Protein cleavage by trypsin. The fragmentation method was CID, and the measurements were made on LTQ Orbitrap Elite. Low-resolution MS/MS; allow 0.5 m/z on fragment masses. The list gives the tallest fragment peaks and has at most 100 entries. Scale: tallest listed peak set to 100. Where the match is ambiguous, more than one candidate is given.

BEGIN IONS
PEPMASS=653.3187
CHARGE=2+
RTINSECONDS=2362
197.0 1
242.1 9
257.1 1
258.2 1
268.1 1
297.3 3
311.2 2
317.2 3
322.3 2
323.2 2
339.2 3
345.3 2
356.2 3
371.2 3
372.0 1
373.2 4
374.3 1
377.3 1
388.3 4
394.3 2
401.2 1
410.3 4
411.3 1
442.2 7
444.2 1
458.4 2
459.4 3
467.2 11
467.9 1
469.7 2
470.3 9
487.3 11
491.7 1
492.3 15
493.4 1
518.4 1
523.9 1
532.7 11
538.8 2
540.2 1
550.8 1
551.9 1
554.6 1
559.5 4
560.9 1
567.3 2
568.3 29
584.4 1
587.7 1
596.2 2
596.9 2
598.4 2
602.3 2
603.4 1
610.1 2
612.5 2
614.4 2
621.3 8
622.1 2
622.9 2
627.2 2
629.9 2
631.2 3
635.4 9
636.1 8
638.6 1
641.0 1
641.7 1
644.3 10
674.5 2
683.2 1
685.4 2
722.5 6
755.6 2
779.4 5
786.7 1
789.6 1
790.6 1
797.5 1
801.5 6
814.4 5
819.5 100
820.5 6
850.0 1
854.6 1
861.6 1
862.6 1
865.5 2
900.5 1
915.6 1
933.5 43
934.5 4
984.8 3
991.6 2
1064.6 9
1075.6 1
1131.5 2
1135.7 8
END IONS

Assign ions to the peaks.
y_4 = 492.3; y_5 +E = 621.3; y_6 +T = 722.5; y_7 +P = 819.5; y_7^2 = 410.3; y_8 +N = 933.5; y_8^2 = 467.2; y_9 +M = 1064.6; y_9^2 = 532.7; y_10 +A = 1135.7; y_10^2 = 568.3; b_3 +AVA = 242.1; b_4 +M = 373.2; b_5 +N = 487.3; b_8 +PTE = 814.4; b_11 +GLM[+15.9949] = 1131.5; y_7-H2O = 801.5; b_4-NH3 = 356.2; b_5-NH3 = 470.3; b_6-NH3 = 567.3; a_5 = 459.4; p-H2O^2 = 644.3; b_4+i = 374.3; y_4+i = 493.4; y_7+i = 820.5; y_8+i = 934.5

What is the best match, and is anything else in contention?
AVAMNPTEGLM[+15.9949]R [99%]